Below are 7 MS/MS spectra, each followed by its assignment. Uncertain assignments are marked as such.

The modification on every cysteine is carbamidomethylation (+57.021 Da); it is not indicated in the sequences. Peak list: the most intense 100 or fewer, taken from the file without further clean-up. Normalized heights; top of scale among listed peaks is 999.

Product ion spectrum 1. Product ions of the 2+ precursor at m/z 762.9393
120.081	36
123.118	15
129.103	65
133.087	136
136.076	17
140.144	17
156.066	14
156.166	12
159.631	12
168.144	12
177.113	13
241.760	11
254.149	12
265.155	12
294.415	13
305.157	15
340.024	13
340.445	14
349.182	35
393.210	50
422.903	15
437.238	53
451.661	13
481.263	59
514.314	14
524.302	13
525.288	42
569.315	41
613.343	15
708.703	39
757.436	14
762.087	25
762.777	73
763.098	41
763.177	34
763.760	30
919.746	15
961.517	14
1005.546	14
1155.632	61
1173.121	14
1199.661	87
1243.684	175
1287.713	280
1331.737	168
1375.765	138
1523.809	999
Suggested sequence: not identified
Neutral mass: 1523.864 Da

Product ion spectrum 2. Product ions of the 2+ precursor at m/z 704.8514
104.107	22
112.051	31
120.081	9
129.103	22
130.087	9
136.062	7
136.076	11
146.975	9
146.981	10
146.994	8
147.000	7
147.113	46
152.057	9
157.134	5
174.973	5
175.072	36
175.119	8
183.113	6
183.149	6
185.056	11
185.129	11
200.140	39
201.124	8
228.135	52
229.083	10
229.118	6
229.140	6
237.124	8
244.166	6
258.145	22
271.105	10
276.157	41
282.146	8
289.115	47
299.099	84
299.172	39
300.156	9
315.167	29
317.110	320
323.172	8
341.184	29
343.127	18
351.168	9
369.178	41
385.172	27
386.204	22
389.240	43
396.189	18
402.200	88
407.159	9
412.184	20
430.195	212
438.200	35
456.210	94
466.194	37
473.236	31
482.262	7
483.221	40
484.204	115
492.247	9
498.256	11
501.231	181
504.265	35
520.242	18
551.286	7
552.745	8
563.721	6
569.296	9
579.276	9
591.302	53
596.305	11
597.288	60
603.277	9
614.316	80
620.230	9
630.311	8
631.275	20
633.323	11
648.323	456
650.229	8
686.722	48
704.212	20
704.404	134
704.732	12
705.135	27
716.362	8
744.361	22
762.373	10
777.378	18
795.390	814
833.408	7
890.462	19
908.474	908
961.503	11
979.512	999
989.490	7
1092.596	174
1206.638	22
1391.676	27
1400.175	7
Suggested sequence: DSNLALFGSDLEK
Match confidence: very high, 99%
Elemental formula: C61H97N15O23 | Matched intensity: 85% | Neutral mass: 1407.688 Da | Residues the ladder does not order: D1-S2
Matched peaks:
ion	m/z
imm(F)	120.081
y1-H2O	129.103
y1-NH3	130.087
y1	147.113
int LA-CO	157.134
a2	175.072
b2-H2O	185.056
int LA	185.129
int NL-CO	200.140
int DL-CO	201.124
int NL	228.135
int DL	229.118
int NL isotope	229.140
y2-H2O	258.145
y2	276.157
a3	289.115
b3-H2O	299.099
int NLA	299.172
int SNL	315.167
b3	317.110
int SNLA	386.204
y3	389.240
a4	402.200
int FGSD	407.159
b4-H2O	412.184
b4	430.195
a5	473.236
b5-H2O	483.221
b5-NH3	484.204
b5	501.231
y4	504.265
y5	591.302
b6-H2O	596.305
b6-NH3	597.288
b6	614.316
y6-H2O	630.311
y6	648.323
b7-NH3	744.361
y7-H2O	777.378
y7	795.390
y8-H2O	890.462
y8	908.474
y9-H2O	961.503
y9	979.512
y10	1092.596
y11	1206.638

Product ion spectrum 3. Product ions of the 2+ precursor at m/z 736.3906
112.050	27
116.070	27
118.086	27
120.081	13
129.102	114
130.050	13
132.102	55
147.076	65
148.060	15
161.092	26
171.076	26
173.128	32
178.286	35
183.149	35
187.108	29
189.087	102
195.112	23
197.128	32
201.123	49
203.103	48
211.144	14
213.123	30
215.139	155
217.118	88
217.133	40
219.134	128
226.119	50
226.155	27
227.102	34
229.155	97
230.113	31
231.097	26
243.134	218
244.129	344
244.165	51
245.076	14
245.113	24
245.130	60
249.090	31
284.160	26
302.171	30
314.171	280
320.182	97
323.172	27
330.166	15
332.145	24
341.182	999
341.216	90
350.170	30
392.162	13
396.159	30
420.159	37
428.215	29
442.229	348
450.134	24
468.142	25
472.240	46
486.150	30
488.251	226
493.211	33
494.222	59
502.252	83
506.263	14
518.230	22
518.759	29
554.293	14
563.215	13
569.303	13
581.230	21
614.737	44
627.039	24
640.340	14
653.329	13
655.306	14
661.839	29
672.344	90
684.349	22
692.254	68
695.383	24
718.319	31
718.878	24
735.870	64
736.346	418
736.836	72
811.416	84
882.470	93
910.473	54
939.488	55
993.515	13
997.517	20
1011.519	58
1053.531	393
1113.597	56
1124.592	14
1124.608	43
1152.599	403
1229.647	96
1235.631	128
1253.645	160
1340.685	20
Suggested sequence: unassigned
Neutral mass: 1470.767 Da

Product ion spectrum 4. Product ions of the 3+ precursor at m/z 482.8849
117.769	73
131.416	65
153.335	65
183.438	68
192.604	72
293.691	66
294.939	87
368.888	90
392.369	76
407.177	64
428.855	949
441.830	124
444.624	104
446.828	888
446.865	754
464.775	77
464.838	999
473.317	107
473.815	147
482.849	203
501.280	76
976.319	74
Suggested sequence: no confident match
Neutral mass: 1445.633 Da

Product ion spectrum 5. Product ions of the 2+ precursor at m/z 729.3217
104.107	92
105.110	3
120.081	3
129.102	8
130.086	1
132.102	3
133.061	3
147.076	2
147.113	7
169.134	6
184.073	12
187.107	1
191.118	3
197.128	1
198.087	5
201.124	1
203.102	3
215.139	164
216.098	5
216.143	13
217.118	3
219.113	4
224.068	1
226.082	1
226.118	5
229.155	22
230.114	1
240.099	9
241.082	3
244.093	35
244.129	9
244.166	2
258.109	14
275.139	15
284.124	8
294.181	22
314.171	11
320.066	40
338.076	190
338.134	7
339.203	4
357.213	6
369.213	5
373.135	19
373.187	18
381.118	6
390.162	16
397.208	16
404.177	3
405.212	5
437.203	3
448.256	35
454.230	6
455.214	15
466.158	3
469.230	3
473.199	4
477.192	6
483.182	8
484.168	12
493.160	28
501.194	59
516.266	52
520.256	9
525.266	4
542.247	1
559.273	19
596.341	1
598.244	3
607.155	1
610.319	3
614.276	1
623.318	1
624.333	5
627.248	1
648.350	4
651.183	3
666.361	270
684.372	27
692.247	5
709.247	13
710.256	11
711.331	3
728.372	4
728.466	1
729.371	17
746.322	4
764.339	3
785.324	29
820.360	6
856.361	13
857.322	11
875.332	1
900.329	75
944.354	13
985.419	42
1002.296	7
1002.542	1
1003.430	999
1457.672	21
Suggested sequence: no peptide assigned
Neutral mass: 1456.629 Da

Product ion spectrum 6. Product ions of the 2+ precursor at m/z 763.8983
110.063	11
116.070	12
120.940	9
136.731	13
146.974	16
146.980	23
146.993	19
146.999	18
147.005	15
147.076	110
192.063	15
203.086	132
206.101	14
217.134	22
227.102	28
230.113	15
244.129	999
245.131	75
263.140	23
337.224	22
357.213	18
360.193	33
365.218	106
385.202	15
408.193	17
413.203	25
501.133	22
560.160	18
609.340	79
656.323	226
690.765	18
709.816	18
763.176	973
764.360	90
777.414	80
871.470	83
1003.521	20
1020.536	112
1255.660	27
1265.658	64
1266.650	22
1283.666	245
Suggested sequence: no reliable match
Neutral mass: 1525.782 Da

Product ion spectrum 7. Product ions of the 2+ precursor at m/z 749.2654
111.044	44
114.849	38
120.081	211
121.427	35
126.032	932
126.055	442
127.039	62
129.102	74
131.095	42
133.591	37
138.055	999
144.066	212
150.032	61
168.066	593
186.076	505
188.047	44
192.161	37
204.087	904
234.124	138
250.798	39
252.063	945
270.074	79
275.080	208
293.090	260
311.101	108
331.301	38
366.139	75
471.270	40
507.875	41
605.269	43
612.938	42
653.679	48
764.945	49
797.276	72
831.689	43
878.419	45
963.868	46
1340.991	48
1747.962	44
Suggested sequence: no reliable match
Neutral mass: 1496.516 Da

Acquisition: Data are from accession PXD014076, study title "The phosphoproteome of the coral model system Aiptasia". In terms of species, the sample is from Exaiptasia diaphana. Proteolysis was carried out with trypsin. These are deconvoluted peaks, so an ion of higher charge, the precursor included, can appear at its 1+ m/z.